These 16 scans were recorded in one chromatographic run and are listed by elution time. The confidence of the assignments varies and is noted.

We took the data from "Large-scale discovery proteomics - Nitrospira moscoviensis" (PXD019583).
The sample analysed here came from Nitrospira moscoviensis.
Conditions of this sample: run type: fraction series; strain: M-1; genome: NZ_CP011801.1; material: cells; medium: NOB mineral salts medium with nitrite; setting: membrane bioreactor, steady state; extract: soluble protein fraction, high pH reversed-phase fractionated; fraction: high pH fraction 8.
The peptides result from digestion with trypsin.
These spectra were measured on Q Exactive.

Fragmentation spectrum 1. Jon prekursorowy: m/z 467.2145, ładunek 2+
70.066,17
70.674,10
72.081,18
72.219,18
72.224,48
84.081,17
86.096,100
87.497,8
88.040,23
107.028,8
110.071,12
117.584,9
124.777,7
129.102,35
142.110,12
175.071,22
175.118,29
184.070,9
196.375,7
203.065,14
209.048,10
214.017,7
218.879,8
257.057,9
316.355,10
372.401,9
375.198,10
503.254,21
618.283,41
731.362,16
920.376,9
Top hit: DSLDQAER - very high
PTMs: none
Precursor neutral mass: 932.414 Da
Assignments: y1 = 175.118, y3 = 375.198, y4 = 503.254, y5 = 618.283, y6 = 731.362, b2 = 203.065, a1 = 88.040, a2 = 175.071, Imm-L/I = 86.096

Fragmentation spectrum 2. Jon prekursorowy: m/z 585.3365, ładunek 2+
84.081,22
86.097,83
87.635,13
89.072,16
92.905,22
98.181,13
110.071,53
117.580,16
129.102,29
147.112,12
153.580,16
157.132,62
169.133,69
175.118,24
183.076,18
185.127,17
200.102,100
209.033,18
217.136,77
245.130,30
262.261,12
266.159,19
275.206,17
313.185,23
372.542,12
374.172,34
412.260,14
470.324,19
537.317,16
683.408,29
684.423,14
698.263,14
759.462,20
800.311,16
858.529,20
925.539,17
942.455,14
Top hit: LMEIALSHKK - very high
PTMs: none
Precursor neutral mass: 1168.658 Da
Assignments: y1 = 147.112, y2 = 275.206, y3 = 412.260, y6 = 683.408, y8 = 925.539, b2 = 245.130, b3 = 374.172, y1-H2O = 129.102, a2 = 217.136, Imm-K-NH3 = 84.081, Imm-L/I = 86.097, Imm-H = 110.071

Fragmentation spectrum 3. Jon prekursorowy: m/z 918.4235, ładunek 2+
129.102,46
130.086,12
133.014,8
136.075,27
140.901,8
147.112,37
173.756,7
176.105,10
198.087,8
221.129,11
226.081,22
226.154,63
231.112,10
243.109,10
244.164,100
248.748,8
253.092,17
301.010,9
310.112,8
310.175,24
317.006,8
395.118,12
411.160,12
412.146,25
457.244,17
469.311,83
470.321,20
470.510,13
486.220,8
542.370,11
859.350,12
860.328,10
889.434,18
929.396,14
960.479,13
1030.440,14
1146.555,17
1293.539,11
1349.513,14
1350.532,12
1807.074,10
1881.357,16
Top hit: QNEGFNWASMSDPKPK - high
PTMs: none
Precursor neutral mass: 1834.832 Da
Assignments: y1 = 147.112, y2 = 244.164, y4 = 469.311, y8 = 889.434, y9 = 960.479, y10 = 1146.555, b2 = 243.109, y1-H2O = 129.102, y1-NH3 = 130.086, y2-H2O = 226.154, b2-NH3 = 226.081, b4-H2O = 411.160, b4-NH3 = 412.146, b12-H2O = 1349.513

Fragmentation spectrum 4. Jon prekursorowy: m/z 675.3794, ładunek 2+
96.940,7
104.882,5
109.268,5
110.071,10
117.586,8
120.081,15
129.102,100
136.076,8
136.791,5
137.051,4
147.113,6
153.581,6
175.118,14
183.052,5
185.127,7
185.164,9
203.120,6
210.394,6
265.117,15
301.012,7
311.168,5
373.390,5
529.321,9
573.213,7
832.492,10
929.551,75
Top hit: EYKPGGVILFAR - high
PTMs: none
Precursor neutral mass: 1348.744 Da
Assignments: y1 = 175.118, y8 = 832.492, y9 = 929.551, y10++ = 529.321, a2 = 265.117, Imm-F = 120.081, Imm-Y = 136.076

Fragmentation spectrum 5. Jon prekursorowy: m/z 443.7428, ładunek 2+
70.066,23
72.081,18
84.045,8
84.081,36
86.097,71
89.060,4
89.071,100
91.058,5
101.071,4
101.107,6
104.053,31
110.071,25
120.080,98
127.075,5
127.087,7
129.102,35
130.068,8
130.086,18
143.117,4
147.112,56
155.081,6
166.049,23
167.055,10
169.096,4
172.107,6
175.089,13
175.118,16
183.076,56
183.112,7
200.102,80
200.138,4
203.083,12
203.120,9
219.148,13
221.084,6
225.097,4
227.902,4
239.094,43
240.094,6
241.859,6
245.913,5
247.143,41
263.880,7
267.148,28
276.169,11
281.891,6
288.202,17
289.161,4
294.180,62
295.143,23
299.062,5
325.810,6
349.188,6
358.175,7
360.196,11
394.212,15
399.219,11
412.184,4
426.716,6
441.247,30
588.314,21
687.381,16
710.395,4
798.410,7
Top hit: AQVFFFK - very high
PTMs: none
Precursor neutral mass: 885.471 Da
Assignments: y1 = 147.112, y2 = 294.180, y3 = 441.247, y4 = 588.314, y5 = 687.381, b2 = 200.102, y1-H2O = 129.102, y1-NH3 = 130.086, y2-H2O = 276.169, y6-NH3 = 798.410, b2-NH3 = 183.076, a2 = 172.107, VFF internal = 394.212, Imm-V = 72.081, Imm-Q-NH3 = 84.045, Imm-K-NH3 = 84.081, Imm-Q = 101.071, Imm-K = 101.107, Imm-F = 120.080

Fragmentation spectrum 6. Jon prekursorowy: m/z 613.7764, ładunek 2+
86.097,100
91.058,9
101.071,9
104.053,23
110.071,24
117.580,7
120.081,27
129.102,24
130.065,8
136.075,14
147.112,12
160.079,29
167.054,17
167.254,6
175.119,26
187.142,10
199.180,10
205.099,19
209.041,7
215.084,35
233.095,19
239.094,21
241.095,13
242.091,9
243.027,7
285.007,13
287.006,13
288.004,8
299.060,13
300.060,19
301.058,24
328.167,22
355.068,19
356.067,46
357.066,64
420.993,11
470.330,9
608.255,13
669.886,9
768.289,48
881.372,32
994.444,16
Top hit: MTIIC[Carbamidomethyl]SWC[Carbamidomethyl]R - very high
PTMs: carbamidomethylation on C5 and carbamidomethylation on C8
Precursor neutral mass: 1225.538 Da
Assignments: y1 = 175.119, y4 = 608.255, y5 = 768.289, y6 = 881.372, y7 = 994.444, b2 = 233.095, b2-H2O = 215.084, b3-H2O = 328.167, a2 = 205.099, Imm-L/I = 86.097, Imm-M = 104.053

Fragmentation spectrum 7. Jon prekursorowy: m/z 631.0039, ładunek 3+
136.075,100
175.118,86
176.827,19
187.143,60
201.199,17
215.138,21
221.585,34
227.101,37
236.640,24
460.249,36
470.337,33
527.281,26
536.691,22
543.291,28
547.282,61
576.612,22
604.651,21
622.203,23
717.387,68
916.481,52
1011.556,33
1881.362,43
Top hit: TGLLRPATSNYGLSLGDR - high
PTMs: none
Precursor neutral mass: 1889.990 Da
Assignments: y1 = 175.118, y4 = 460.249, y5 = 547.282, y7 = 717.387, b10 = 1011.556, Imm-Y = 136.075

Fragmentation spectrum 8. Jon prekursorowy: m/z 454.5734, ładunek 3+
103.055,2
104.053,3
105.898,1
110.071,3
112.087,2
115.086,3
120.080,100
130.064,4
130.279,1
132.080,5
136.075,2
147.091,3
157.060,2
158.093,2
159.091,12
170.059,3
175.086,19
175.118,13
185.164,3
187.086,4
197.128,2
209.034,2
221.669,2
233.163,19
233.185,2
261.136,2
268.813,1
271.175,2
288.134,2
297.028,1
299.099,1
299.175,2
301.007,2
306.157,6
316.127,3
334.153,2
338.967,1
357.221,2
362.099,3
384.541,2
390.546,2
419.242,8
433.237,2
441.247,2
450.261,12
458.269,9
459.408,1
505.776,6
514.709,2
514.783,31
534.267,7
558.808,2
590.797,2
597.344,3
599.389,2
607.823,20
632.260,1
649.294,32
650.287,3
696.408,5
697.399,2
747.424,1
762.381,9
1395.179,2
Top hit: FWEWVRPVSR - very high
PTMs: none
Precursor neutral mass: 1360.698 Da
Assignments: y1 = 175.118, y4 = 458.269, y6++ = 357.221, y7++ = 450.261, y8++ = 514.783, y9++ = 607.823, b2 = 334.153, y1-NH3 = 158.093, y4-NH3 = 441.247, y5-NH3 = 597.344, y5-NH3++ = 299.175, y6-NH3 = 696.408, y8-H2O++ = 505.776, a2 = 306.157, PV internal = 197.128, WE-CO internal = 288.134, WE internal = 316.127, Imm-R-NH3 = 112.087, Imm-F = 120.080, Imm-W = 159.091
Likely also present: FLDDMLR/2 at m/z 455.23, with y3 = 419.242, y4 = 534.267, y5 = 649.294, y6 = 762.381

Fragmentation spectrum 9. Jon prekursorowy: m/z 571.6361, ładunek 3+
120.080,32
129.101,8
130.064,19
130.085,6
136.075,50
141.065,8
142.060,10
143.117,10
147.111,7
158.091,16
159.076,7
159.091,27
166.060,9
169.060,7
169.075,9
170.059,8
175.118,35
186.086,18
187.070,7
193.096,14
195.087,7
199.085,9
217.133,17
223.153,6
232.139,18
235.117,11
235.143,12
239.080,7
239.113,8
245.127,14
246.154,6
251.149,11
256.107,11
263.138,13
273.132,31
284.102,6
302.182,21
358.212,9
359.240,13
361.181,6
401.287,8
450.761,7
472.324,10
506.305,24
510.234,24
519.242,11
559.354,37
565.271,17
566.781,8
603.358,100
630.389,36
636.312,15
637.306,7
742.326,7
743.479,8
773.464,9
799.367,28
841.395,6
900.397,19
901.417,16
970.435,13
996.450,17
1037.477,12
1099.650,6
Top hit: ANAYGHGAVEIASALIR - very high
PTMs: none
Precursor neutral mass: 1711.886 Da
Assignments: y1 = 175.118, y3 = 401.287, y4 = 472.324, y5 = 559.354, y6 = 630.389, y7 = 743.479, y11 = 1099.650, b2 = 186.086, b8 = 742.326, b9 = 841.395, b10 = 970.435, b2-NH3 = 169.060, b3-H2O = 239.113, a2 = 158.091, Imm-Y = 136.075
Likely also present: GYPHGLQGEGIPFLAR/3 at m/z 571.30, with y2 = 246.154, y3 = 359.240, y4 = 506.305, y5 = 603.358, y7 = 773.464, b10 = 996.450

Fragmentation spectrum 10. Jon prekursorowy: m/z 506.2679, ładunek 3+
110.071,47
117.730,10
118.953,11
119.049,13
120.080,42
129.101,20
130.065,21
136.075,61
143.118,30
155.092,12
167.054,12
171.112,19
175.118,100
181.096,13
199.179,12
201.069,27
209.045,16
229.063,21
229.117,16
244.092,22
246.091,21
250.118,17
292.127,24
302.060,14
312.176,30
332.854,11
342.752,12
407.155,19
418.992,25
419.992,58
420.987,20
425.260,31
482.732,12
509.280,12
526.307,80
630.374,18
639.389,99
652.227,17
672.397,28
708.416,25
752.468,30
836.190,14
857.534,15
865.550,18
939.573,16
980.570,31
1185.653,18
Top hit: MNYQDLILTLHR - very high
PTMs: none
Precursor neutral mass: 1515.782 Da
Assignments: y1 = 175.118, y2 = 312.176, y3 = 425.260, y4 = 526.307, y5 = 639.389, y6 = 752.468, y7 = 865.550, y8 = 980.570, b2 = 246.091, b5 = 652.227, y4-NH3 = 509.280, b2-NH3 = 229.063, DL internal = 229.117, QD internal = 244.092, YQ internal = 292.127, YQD internal = 407.155, Imm-H = 110.071, Imm-Y = 136.075

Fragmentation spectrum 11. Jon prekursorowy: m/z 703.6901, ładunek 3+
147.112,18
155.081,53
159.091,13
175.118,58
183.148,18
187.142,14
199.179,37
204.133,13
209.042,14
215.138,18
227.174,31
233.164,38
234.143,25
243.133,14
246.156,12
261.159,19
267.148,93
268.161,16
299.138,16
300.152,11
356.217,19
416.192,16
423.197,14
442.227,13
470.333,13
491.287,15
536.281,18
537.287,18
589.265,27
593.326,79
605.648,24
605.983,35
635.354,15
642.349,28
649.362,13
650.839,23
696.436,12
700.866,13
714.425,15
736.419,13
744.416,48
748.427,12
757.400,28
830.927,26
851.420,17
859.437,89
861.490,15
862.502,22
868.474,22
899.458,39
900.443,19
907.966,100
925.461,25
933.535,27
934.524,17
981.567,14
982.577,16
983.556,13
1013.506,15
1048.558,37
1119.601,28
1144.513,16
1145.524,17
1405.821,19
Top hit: FFPGFNVDLGRDHTLFAR - very high
PTMs: none
Precursor neutral mass: 2108.048 Da
Assignments: y1 = 175.118, y2 = 246.156, y6 = 744.416, y7 = 859.437, y10++ = 593.326, y11++ = 650.839, y13++ = 757.400, y14++ = 830.927, y16++ = 907.966, y16+++ = 605.648, y16-NH3++ = 899.458, a2 = 267.148, PGFN internal = 416.192, NVDL internal = 442.227, y16+++ isotope = 605.983

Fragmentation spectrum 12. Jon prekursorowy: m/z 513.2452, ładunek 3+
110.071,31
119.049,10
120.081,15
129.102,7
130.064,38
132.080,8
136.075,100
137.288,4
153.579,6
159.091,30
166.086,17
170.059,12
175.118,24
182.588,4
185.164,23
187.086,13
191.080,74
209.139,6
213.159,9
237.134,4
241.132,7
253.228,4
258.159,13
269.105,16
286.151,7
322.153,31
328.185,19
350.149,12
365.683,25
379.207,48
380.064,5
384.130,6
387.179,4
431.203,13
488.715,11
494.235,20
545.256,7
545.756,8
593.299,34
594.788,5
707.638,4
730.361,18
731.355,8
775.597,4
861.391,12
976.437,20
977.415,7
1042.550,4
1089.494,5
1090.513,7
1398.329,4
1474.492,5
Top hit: YWVLDMHVDGFR - very high
PTMs: none
Precursor neutral mass: 1536.714 Da
Assignments: y1 = 175.118, y3 = 379.207, y4 = 494.235, y5 = 593.299, y6 = 730.361, y6++ = 365.683, y7 = 861.391, y7++ = 431.203, y8 = 976.437, y8++ = 488.715, y9 = 1089.494, y9++ = 545.256, y10++ = 594.788, b2 = 350.149, a2 = 322.153, VL-CO internal = 185.164, HV-CO internal = 209.139, VL internal = 213.159, HV internal = 237.134, WV-CO internal = 258.159, MH internal = 269.105, WV internal = 286.151, VLD internal = 328.185, DMH internal = 384.130, Imm-H = 110.071, Imm-F = 120.081, Imm-Y = 136.075, Imm-W = 159.091, y9++ isotope = 545.756

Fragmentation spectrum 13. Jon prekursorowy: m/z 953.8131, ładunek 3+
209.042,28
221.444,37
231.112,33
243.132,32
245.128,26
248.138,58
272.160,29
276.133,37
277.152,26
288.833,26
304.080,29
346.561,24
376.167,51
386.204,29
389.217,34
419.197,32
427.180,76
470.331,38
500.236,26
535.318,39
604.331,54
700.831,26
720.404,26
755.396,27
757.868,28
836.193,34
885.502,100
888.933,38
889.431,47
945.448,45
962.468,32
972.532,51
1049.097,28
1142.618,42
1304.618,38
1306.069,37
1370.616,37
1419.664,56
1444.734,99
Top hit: QFLEQMGKPDVDSIEGLSPAISIEQK - low
Precursor neutral mass: 2858.417 Da
Assignments: y5 = 604.331, y8 = 885.502, y9 = 972.532, b2 = 276.133, b3 = 389.217, b8 = 962.468, y3-H2O = 386.204, b8-NH3 = 945.448, a2 = 248.138, AIS internal = 272.160, PDVD internal = 427.180

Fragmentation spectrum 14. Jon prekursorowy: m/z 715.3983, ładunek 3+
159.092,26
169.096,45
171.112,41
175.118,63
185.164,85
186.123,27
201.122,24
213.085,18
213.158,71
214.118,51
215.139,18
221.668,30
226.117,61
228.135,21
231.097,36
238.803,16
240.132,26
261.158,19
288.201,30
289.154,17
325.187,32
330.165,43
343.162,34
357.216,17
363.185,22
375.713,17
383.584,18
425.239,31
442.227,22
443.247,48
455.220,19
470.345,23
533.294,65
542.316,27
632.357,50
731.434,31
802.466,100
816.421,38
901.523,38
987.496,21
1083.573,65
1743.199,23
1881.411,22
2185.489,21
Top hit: LVTEVIFTDPQVAVVGLSEK - high
PTMs: none
Precursor neutral mass: 2143.173 Da
Assignments: y3 = 363.185, y5 = 533.294, y6 = 632.357, y9 = 901.523, b2 = 213.158, b4 = 443.247, b5 = 542.316, b7 = 802.466, b4-H2O = 425.239, a2 = 185.164, PQV internal = 325.187, VTE internal = 330.165

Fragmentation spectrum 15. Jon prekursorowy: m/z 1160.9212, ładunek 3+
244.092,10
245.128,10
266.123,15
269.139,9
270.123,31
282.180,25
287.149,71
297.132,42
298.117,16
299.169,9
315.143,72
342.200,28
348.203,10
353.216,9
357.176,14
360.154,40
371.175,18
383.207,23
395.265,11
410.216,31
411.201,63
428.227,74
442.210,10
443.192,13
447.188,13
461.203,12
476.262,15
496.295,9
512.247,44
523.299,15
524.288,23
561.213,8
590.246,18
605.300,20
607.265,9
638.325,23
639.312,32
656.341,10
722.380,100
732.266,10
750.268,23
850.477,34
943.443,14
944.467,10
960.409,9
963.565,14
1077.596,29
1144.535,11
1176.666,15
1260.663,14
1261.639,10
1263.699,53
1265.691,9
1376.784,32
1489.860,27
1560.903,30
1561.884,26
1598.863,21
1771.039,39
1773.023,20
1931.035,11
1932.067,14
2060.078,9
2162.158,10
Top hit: QWIIDMSSPFDTEC[Carbamidomethyl]PIALLSVNLKPIHQEV - very high
PTMs: carbamidomethylation on C14
Precursor neutral mass: 3479.742 Da
Assignments: y4 = 512.247, y6 = 722.380, y7 = 850.477, y8 = 963.565, y9 = 1077.596, y10 = 1176.666, y11 = 1263.699, y12 = 1376.784, y13 = 1489.860, y14 = 1560.903, y16 = 1771.039, y22++ = 1260.663, b2 = 315.143, b3 = 428.227, b5 = 656.341, y3-H2O = 357.176, b2-H2O = 297.132, b2-NH3 = 298.117, b3-H2O = 410.216, b3-NH3 = 411.201, b4-H2O = 523.299, b4-NH3 = 524.288, b5-H2O = 638.325, b5-NH3 = 639.312, a2 = 287.149, PF internal = 245.128, HQ internal = 266.123, PIA internal = 282.180, IID internal = 342.200, PIH internal = 348.203, PFD internal = 360.154, C[Carbamidomethyl]PI internal = 371.175, PIAL internal = 395.265, C[Carbamidomethyl]PIA internal = 442.210, IDMS internal = 447.188, PFDT internal = 461.203, PIHQ internal = 476.262, PFDTE internal = 590.246, PIHQE internal = 605.300, PFDTEC[Carbamidomethyl] internal = 750.268

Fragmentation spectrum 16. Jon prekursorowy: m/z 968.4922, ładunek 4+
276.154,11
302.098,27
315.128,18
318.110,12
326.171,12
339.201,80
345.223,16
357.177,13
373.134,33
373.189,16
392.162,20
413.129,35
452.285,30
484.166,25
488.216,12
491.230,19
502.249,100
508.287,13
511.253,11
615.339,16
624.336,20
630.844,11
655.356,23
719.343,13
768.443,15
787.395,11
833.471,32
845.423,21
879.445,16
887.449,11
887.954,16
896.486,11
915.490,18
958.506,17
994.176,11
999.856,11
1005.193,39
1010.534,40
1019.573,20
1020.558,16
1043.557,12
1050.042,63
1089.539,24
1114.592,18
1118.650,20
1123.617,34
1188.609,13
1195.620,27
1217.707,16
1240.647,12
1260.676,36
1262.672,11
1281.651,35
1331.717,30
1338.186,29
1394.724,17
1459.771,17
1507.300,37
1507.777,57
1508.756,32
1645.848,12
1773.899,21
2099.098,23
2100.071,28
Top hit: MLQDADALPQLIGDYKPLDQWQAHLNQLFYGLR - very high
PTMs: none
Precursor neutral mass: 3869.940 Da
Assignments: y3 = 345.223, y4 = 508.287, y5 = 655.356, y6 = 768.443, y7 = 896.486, y8 = 1010.534, y9 = 1123.617, y10 = 1260.676, y10++ = 630.844, y11 = 1331.717, y12 = 1459.771, y13 = 1645.848, y14 = 1773.899, y14++ = 887.449, y17 = 2099.098, y17++ = 1050.042, y19++ = 1195.620, y21++ = 1281.651, y22++ = 1338.186, y23++ = 1394.724, y25++ = 1507.300, y25+++ = 1005.193, b3 = 373.189, b4 = 488.216, DAD internal = 302.098, QDA internal = 315.128, LPQ internal = 339.201, LQD internal = 357.177, DADA internal = 373.134, LPQL internal = 452.285, PQLIGD internal = 624.336, y14++ isotope = 887.954
Likely also present: IDPMYVVVSVPESFLLK/2 at m/z 968.52, with b3 = 326.171, b6 = 719.343, y7 = 833.471, y9 = 1019.573, y11 = 1217.707